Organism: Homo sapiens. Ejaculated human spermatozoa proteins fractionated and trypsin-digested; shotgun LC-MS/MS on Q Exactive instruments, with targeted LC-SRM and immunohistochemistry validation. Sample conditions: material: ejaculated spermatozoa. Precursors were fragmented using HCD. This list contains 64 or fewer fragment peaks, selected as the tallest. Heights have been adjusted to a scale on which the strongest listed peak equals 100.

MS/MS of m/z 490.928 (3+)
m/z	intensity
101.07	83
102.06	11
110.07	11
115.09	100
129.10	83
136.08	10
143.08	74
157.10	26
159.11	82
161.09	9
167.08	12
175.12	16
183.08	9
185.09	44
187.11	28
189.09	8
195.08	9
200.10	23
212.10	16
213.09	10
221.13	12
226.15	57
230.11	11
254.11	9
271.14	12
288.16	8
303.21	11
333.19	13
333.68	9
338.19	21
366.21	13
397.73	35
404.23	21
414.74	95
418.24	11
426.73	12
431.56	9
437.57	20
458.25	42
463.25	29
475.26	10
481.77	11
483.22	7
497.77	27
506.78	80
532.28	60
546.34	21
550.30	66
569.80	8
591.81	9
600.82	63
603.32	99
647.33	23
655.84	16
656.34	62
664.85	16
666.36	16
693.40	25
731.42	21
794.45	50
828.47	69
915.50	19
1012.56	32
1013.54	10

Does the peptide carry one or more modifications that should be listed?
No modification to report.

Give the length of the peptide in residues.
It contains 16 residues.

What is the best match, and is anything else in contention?
AAQTSPSPKAGAATGR
Confidence in the match: very strong

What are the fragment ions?
101.07: imm. Q, 115.09: a2, 143.08: b2, 157.10: SP-CO internal, 161.09: TS-CO internal, 167.08: SP-H2O internal, 175.12: y1, 185.09: SP internal, 189.09: TS internal, 200.10: AQ internal, 212.10: QT-H2O internal, 226.15: PK internal, 230.11: QT internal, 254.11: b3-NH3, 271.14: b3, 333.19: y3, 366.21: y8++, 404.23: y4, 414.74: y9++, 458.25: y10++, 475.26: y5, 497.77: y11-H2O++, 506.78: y11++, 532.28: y6, 550.30: y12++, 591.81: y13-H2O++, 600.82: y13++, 603.32: y7, 655.84: y14-H2O++, 656.34: y14-NH3++, 664.85: y14++, 731.42: y8, 828.47: y9, 915.50: y10, 1012.56: y11

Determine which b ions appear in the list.
b2 and b3.

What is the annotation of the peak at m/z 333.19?
It is y3 at m/z 333.19: the last 3 residues (TGR), charge 1+.